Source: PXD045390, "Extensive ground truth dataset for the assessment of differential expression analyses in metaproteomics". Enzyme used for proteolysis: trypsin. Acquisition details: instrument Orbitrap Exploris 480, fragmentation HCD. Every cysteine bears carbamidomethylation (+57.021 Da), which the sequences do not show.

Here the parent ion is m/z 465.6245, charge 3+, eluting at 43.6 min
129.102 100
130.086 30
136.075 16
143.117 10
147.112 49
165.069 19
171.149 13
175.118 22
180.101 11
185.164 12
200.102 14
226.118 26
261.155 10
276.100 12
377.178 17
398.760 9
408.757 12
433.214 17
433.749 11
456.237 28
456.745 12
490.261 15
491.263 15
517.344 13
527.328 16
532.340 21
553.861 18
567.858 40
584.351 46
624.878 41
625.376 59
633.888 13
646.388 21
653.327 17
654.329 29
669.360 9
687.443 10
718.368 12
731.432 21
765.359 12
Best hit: RVTALVRPVAANK
Confidence in the match: highly likely, 90%
PTMs: none | Elemental formula: C61H111N21O16 | Theoretical neutral mass: 1393.8518 Da | Intensity explained: 41% | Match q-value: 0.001 | Observed mass: 1393.852 Da
Labelled peaks:
  129.10 y1-H2O
  130.09 y1-NH3
  147.11 y1
  261.16 y2
  398.76 b7++
  532.34 b10++
  567.86 b11++
  624.88 b12++
  625.38 b12++ iso1